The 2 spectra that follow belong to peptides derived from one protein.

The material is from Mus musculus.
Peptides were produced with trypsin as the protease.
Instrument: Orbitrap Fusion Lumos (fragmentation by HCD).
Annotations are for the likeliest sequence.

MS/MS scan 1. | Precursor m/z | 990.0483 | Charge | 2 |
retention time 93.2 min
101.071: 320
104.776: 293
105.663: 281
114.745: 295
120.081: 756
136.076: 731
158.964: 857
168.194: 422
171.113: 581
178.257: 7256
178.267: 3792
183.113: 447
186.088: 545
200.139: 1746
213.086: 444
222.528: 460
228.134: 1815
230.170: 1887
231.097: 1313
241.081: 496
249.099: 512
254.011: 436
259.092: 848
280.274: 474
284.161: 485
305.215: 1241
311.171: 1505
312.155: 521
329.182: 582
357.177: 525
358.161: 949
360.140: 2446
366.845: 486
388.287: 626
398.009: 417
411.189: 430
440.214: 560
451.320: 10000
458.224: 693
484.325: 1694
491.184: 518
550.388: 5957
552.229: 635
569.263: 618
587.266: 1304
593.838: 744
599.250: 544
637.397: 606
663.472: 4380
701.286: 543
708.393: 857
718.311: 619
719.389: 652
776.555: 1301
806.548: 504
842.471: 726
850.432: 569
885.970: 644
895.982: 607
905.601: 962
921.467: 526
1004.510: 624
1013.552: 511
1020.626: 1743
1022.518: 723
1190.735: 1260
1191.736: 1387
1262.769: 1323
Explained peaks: 451.320 y(1), 550.388 y(2), 663.472 y(3), 776.555 y(4), 905.601 y(5), 1020.626 y(6), 1190.735 y(8), 228.134 b(2), 329.182 b(3), 458.224 b(4), 587.266 b(5), 718.311 b(6), 311.171 b(3)-H2O, 312.155 b(3)-NH3, 440.214 b(4)-H2O, 701.286 b(6)-NH3, 200.139 a(2), 171.113 int(GL), 213.086 int(TE-H2O), 231.097 int(TE), 241.081 int(EE-H2O), 259.092 int(EE), 357.177 int(AGLD), 358.161 int(LDE), 360.140 int(TEE), 491.184 int(TEEM), 305.215 cleaved tag, 1191.736 y(8)+i
Match: NLTEEMAGLDEIIVK(tmtpro) (probable)

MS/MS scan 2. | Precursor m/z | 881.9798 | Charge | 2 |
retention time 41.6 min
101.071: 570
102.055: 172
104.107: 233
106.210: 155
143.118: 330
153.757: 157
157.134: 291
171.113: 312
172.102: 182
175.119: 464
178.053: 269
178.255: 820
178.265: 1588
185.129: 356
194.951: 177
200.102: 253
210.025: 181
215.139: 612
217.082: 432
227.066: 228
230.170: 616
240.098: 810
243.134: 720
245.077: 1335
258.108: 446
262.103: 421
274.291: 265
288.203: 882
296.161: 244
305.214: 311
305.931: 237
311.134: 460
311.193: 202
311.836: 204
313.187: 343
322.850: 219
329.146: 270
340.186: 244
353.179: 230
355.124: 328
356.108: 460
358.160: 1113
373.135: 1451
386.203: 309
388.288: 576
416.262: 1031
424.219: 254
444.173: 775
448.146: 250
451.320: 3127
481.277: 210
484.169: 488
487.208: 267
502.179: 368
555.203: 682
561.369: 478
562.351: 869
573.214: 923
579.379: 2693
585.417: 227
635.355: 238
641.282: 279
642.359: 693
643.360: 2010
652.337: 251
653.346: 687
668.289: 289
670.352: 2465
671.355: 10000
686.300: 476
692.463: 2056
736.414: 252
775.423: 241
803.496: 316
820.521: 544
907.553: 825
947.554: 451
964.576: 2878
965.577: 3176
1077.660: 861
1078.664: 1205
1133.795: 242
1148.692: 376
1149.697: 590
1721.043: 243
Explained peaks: 451.320 y(1), 579.379 y(2), 692.463 y(3), 820.521 y(4), 907.553 y(5), 964.576 y(6), 1077.660 y(7), 1148.692 y(8), 243.134 b(2), 358.160 b(3), 487.208 b(4), 686.300 b(6), 561.369 y(2)-H2O, 562.351 y(2)-NH3, 803.496 y(4)-NH3, 947.554 y(6)-NH3, 668.289 b(6)-H2O, 215.139 a(2), 311.134 int(EQA-H2O), 313.187 int(QAL), 329.146 int(EQA), 355.124 int(DEQ-H2O), 373.135 int(DEQ), 386.203 int(LGSQ), 444.173 int(DEQA), 502.179 int(EDEQ), 101.071 imm. Q, 102.055 imm. E, 305.214 cleaved tag, 965.577 y(6)+i
Match: IEDEQALGSQLQK(tmtpro) (secure)

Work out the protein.
Myosin-7 (Myh7, Q91Z83).